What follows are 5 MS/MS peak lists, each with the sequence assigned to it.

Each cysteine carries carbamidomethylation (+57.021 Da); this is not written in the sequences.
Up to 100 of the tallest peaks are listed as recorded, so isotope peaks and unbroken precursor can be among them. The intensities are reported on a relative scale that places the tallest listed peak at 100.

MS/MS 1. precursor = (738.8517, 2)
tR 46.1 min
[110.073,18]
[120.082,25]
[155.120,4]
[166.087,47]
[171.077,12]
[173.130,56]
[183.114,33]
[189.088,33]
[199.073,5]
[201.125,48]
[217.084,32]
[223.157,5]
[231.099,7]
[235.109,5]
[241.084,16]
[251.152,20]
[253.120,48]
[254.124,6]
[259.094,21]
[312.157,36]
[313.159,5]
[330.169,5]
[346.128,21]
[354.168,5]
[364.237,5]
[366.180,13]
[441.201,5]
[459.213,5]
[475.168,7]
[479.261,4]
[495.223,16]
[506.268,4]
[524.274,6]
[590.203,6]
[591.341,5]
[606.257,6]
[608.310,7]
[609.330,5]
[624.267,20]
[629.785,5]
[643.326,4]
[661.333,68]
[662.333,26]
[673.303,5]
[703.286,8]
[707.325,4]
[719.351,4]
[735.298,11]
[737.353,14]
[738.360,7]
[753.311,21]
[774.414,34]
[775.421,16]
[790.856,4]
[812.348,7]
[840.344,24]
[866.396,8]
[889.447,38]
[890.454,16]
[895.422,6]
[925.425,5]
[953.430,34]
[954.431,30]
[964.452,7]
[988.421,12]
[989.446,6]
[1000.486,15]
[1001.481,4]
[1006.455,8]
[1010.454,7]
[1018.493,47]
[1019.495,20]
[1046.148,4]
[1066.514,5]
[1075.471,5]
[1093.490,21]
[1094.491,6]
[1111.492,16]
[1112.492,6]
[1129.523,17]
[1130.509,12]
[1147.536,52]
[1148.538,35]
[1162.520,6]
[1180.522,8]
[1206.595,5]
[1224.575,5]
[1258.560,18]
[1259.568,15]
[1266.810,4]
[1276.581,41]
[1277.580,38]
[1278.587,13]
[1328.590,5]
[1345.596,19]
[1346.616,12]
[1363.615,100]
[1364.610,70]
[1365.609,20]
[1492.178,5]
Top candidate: ISEEEDLHLGTSF (99%)
Modifications: none
Monoisotopic mass: 1475.6780 Da
Intensity explained: 81%
Organism: Homo sapiens
Measured neutral mass: 1475.689 Da
Annotated peaks:
| m/z | ion |
|---|---|
| 110.07 | Imm-H |
| 120.08 | Imm-F |
| 166.09 | y1 |
| 171.08 | int(TS-H2O) |
| 173.13 | a2 |
| 183.11 | b2-H2O |
| 189.09 | int(TS) |
| 199.07 | int(SE-H2O) |
| 201.13 | b2 |
| 217.08 | int(SE) |
| 223.16 | int(LH-CO) |
| 231.10 | int(EE-CO) |
| 235.11 | y2-H2O |
| 241.08 | int(EE-H2O) |
| 251.15 | int(LH) |
| 253.12 | y2 |
| 254.12 | y2 iso1 |
| 259.09 | int(EE) |
| 312.16 | b3-H2O |
| 313.16 | b3-H2O iso1 |
| 330.17 | b3 |
| 346.13 | int(SEE) |
| 354.17 | y3 |
| 364.24 | int(LHL) |
| 366.18 | int(DLH) |
| 441.20 | b4-H2O |
| 459.21 | b4 |
| 475.17 | int(SEEE) |
| 495.22 | int(EDLH) |
| 506.27 | y5-H2O |
| 524.27 | y5 |
| 629.79 | y11-H2O²⁺ |
| 643.33 | y6-H2O |
| 661.33 | y6 |
| 662.33 | y6 iso1 |
| 673.30 | y12-H2O²⁺ |
| 703.29 | b6 |
| 774.41 | y7 |
| 775.42 | y7 iso1 |
| 889.45 | y8 |
| 890.45 | y8 iso1 |
| 953.43 | b8 |
| 954.43 | b8 iso1 |
| 1000.49 | y9-H2O |
| 1001.48 | y9-H2O iso1 |
| 1018.49 | y9 |
| 1019.50 | y9 iso1 |
| 1066.51 | b9 |
| 1129.52 | y10-H2O |
| 1147.54 | y10 |
| 1148.54 | y10 iso1 |
| 1224.58 | b11 |
| 1258.56 | y11-H2O |
| 1259.57 | y11-H2O iso1 |
| 1276.58 | y11 |
| 1277.58 | y11 iso1 |
| 1278.59 | y11 iso2 |
| 1345.60 | y12-H2O |
| 1363.62 | y12 |
| 1364.61 | y12 iso1 |
| 1365.61 | y12 iso2 |

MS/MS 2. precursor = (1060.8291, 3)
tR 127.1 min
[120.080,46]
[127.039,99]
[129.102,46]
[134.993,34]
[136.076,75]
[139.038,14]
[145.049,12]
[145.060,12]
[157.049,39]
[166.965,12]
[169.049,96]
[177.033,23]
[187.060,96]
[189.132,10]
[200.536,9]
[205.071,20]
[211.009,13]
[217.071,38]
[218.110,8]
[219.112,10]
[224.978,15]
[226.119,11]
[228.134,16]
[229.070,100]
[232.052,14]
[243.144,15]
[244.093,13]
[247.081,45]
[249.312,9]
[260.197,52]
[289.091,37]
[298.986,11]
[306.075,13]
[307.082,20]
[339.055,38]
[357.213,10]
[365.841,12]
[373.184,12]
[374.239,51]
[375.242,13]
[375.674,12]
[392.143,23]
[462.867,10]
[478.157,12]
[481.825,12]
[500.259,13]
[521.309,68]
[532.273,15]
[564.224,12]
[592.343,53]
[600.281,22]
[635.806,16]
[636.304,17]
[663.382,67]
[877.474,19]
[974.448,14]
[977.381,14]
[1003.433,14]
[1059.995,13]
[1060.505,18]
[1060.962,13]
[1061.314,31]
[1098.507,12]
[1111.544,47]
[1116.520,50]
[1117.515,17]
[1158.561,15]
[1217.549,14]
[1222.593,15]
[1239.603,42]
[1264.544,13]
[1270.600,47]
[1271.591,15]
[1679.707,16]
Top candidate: VGTDMLEEQITAFEDYVQSM[Oxidation]DVAAFNKI (90%)
Modifications: oxidation on M20
Monoisotopic mass: 3179.4679 Da
Intensity explained: 40%
Organism: Homo sapiens
Measured neutral mass: 3179.465 Da
Annotated peaks:
| m/z | ion |
|---|---|
| 120.08 | Imm-F |
| 129.10 | a2 |
| 136.08 | Imm-Y |
| 260.20 | y2 |
| 357.21 | y3-NH3 |
| 374.24 | y3 |
| 375.24 | y3 iso1 |
| 392.14 | int(FED) |
| 478.16 | int(QSM[Oxidation]D) |
| 521.31 | y4 |
| 592.34 | y5 |
| 663.38 | y6 |
| 877.47 | y8 |
| 1003.43 | b9 |
| 1098.51 | b10-H2O |
| 1111.54 | y10 |
| 1116.52 | b10 |
| 1117.52 | b10 iso1 |
| 1217.55 | b11 |
| 1222.59 | y11-NH3 |
| 1239.60 | y11 |
| 1270.60 | b12-H2O |

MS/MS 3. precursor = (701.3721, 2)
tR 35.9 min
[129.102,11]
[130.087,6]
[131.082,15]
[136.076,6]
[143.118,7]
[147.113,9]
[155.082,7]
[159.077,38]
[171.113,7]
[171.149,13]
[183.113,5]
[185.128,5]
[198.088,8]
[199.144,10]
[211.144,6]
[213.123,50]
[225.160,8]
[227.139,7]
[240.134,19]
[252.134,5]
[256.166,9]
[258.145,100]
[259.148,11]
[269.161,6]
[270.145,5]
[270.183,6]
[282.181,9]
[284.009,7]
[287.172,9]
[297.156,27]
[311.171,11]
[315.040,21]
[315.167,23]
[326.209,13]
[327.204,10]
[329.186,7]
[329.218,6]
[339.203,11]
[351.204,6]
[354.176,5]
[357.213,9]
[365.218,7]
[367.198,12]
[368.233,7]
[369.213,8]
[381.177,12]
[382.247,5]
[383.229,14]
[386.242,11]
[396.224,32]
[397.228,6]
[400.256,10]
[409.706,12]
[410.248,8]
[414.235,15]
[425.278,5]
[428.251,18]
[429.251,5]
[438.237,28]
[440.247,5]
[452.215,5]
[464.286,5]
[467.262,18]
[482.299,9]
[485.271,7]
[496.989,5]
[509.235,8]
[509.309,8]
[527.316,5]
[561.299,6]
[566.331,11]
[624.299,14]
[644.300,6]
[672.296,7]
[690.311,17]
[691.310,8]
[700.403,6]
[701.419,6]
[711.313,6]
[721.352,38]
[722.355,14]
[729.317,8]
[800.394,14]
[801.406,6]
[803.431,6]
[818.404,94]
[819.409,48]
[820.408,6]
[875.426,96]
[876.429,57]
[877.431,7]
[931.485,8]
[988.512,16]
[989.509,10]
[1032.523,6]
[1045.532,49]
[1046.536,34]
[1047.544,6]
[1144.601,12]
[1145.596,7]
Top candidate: SAVVGLGPPGEAGYK (99%)
Modifications: none
Monoisotopic mass: 1400.7300 Da
Intensity explained: 69%
Organism: Homo sapiens
Measured neutral mass: 1400.730 Da
Annotated peaks:
| m/z | ion |
|---|---|
| 129.10 | y1-H2O |
| 130.09 | y1-NH3 |
| 131.08 | a2 |
| 136.08 | Imm-Y |
| 143.12 | int(AV-CO) |
| 147.11 | y1 |
| 155.08 | int(GP) |
| 159.08 | b2 |
| 171.11 | int(AV) |
| 171.15 | int(VV-CO) |
| 199.14 | int(VV) |
| 240.13 | b3-H2O |
| 252.13 | int(GPP) |
| 256.17 | int(VVG) |
| 258.15 | b3 |
| 259.15 | b3 iso1 |
| 270.18 | int(AVV) |
| 327.20 | int(AVVG) |
| 329.22 | a4 |
| 339.20 | b4-H2O |
| 357.21 | b4 |
| 365.22 | int(LGPP) |
| 367.20 | y3 |
| 381.18 | int(PPGE) |
| 386.24 | a5 |
| 396.22 | b5-H2O |
| 397.23 | b5-H2O iso1 |
| 409.71 | y8²⁺ |
| 414.24 | b5 |
| 438.24 | y4 |
| 452.22 | int(PPGEA) |
| 509.24 | int(PPGEAG) |
| 509.31 | b6-H2O |
| 527.32 | b6 |
| 566.33 | b7-H2O |
| 624.30 | y6 |
| 721.35 | y7 |
| 722.36 | y7 iso1 |
| 800.39 | y8-H2O |
| 818.40 | y8 |
| 819.41 | y8 iso1 |
| 820.41 | y8 iso2 |
| 875.43 | y9 |
| 876.43 | y9 iso1 |
| 877.43 | y9 iso2 |
| 988.51 | y10 |
| 989.51 | y10 iso1 |
| 1045.53 | y11 |
| 1046.54 | y11 iso1 |
| 1047.54 | y11 iso2 |
| 1144.60 | y12 |
| 1145.60 | y12 iso1 |

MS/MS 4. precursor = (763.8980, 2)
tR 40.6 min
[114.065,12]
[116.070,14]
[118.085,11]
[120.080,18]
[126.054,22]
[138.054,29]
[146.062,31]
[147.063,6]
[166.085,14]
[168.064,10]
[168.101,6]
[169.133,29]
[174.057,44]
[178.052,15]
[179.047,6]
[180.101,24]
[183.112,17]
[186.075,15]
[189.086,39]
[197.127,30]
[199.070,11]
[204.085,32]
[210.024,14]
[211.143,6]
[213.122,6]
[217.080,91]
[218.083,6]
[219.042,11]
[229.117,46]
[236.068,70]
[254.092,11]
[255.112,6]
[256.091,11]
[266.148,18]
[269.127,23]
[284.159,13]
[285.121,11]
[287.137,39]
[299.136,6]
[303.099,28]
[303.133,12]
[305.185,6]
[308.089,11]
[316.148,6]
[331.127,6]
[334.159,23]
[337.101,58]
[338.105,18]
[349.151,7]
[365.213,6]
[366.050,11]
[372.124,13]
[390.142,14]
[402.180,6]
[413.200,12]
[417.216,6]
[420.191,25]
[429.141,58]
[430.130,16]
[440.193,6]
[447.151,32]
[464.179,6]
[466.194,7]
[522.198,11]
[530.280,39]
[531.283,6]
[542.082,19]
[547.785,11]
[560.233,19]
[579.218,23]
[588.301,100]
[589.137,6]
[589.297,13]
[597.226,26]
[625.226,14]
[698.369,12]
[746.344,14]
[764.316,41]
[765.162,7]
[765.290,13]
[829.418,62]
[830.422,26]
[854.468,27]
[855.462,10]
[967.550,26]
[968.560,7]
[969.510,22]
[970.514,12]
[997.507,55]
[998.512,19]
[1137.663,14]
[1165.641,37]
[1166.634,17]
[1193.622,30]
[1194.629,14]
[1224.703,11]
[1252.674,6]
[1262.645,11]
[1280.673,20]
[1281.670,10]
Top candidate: [Acetyl]-MESGLLRPAPVSEV (99%)
Modifications: acetylation on the N-terminus
Monoisotopic mass: 1525.7810 Da
Intensity explained: 39%
Organism: Homo sapiens
Measured neutral mass: 1525.781 Da
Annotated peaks:
| m/z | ion |
|---|---|
| 118.09 | y1 |
| 146.06 | a1 |
| 147.06 | a1 iso1 |
| 174.06 | b1 |
| 229.12 | y2-H2O |
| 266.15 | int(PAP) |
| 284.16 | int(PVS) |
| 303.10 | b2 |
| 316.15 | y3-H2O |
| 334.16 | y3 |
| 365.21 | int(PAPV) |
| 372.12 | b3-H2O |
| 413.20 | int(PVSE) |
| 429.14 | b4-H2O |
| 447.15 | b4 |
| 530.28 | y5 |
| 531.28 | y5 iso1 |
| 547.79 | b10²⁺ |
| 560.23 | b5 |
| 698.37 | y7 |
| 829.42 | b7 |
| 830.42 | b7 iso1 |
| 854.47 | y8 |
| 967.55 | y9 |
| 968.56 | y9 iso1 |
| 969.51 | a9 |
| 970.51 | a9 iso1 |
| 997.51 | b9 |
| 998.51 | b9 iso1 |
| 1137.66 | y11 |
| 1193.62 | b11 |
| 1194.63 | b11 iso1 |
| 1262.65 | b12-H2O |
| 1280.67 | b12 |
| 1281.67 | b12 iso1 |

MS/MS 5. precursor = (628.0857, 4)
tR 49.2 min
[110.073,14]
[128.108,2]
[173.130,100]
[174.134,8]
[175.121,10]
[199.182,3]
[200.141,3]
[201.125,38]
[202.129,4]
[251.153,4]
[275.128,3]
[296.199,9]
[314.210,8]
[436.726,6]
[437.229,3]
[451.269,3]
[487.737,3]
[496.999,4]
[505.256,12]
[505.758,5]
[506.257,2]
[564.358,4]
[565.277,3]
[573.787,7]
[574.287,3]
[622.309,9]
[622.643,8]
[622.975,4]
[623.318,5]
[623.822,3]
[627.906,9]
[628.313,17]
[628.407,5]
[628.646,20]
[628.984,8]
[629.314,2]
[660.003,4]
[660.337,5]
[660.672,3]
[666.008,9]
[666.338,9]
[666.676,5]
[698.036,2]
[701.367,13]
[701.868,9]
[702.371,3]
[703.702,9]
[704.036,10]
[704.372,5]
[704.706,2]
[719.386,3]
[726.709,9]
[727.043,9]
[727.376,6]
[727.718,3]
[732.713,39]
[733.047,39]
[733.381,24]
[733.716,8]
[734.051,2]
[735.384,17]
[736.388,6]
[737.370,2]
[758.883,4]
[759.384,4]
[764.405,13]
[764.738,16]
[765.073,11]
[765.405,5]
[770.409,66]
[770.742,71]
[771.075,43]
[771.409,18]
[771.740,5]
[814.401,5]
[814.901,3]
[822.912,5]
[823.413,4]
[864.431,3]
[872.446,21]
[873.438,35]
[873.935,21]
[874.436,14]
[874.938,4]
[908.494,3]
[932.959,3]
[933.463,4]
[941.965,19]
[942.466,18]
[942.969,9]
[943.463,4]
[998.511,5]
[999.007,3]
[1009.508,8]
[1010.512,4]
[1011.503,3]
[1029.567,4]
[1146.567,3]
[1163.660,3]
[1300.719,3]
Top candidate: SLLSLLHTQDGVVHHHGLFQDR (99%)
Modifications: none
Monoisotopic mass: 2508.2986 Da
Intensity explained: 79%
Organism: Homo sapiens
Measured neutral mass: 2508.314 Da
Annotated peaks:
| m/z | ion |
|---|---|
| 110.07 | Imm-H |
| 173.13 | a2 |
| 174.13 | a2 iso1 |
| 175.12 | y1 |
| 201.13 | b2 |
| 202.13 | b2 iso1 |
| 251.15 | int(LH) |
| 275.13 | int(HH) |
| 296.20 | b3-H2O |
| 314.21 | b3 |
| 436.73 | y7²⁺ |
| 437.23 | y7²⁺ iso1 |
| 451.27 | int(SLLH) |
| 505.26 | y8²⁺ |
| 505.76 | y8²⁺ iso1 |
| 506.26 | y8²⁺ iso2 |
| 565.28 | y4 |
| 573.79 | y9²⁺ |
| 574.29 | y9²⁺ iso1 |
| 666.01 | y17³⁺ |
| 666.34 | y17³⁺ iso1 |
| 666.68 | y17³⁺ iso2 |
| 701.37 | y12²⁺ |
| 701.87 | y12²⁺ iso1 |
| 702.37 | y12²⁺ iso2 |
| 703.70 | y18³⁺ |
| 704.04 | y18³⁺ iso1 |
| 704.37 | y18³⁺ iso2 |
| 704.71 | y18³⁺ iso3 |
| 732.71 | y19³⁺ |
| 733.05 | y19³⁺ iso1 |
| 733.38 | y19³⁺ iso2 |
| 733.72 | y19³⁺ iso3 |
| 735.38 | y6 |
| 736.39 | y6 iso1 |
| 758.88 | y13²⁺ |
| 759.38 | y13²⁺ iso1 |
| 770.41 | y20³⁺ |
| 770.74 | y20³⁺ iso1 |
| 771.08 | y20³⁺ iso2 |
| 771.41 | y20³⁺ iso3 |
| 814.40 | y14-NH3²⁺ |
| 814.90 | y14-NH3²⁺ iso1 |
| 822.91 | y14²⁺ |
| 823.41 | y14²⁺ iso1 |
| 864.43 | y15-H2O²⁺ |
| 872.45 | y7 |
| 873.44 | y15²⁺ |
| 873.94 | y15²⁺ iso1 |
| 874.44 | y15²⁺ iso2 |
| 874.94 | y15²⁺ iso3 |
| 932.96 | y16-H2O²⁺ |
| 933.46 | y16-H2O²⁺ iso1 |
| 941.97 | y16²⁺ |
| 942.47 | y16²⁺ iso1 |
| 942.97 | y16²⁺ iso2 |
| 943.46 | y16²⁺ iso3 |
| 998.51 | y17²⁺ |
| 999.01 | y17²⁺ iso1 |
| 1009.51 | y8 |
| 1010.51 | y8 iso1 |
| 1146.57 | y9 |

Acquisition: The specimen is from Homo sapiens. The experiment used HCD for fragmentation.